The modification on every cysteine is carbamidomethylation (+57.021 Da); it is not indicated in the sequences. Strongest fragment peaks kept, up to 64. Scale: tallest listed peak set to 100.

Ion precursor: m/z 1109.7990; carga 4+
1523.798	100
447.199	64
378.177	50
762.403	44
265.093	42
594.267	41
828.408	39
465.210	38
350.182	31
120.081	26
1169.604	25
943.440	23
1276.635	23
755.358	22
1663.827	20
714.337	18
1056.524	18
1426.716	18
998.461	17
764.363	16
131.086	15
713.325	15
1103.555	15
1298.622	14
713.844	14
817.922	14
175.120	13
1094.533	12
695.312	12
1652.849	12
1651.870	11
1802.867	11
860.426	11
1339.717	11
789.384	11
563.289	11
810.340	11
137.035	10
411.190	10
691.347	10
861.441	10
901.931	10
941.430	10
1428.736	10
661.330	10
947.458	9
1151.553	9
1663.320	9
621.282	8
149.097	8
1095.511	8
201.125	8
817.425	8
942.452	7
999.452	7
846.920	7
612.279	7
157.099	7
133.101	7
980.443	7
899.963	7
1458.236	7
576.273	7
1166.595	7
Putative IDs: unassigned

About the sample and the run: organism=Homo sapiens. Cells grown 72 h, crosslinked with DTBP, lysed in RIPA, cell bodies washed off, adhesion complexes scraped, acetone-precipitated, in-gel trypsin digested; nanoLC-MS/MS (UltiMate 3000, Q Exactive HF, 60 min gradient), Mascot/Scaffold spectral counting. The peptides result from digestion with trypsin. Note that the instrument was Q Exactive HF.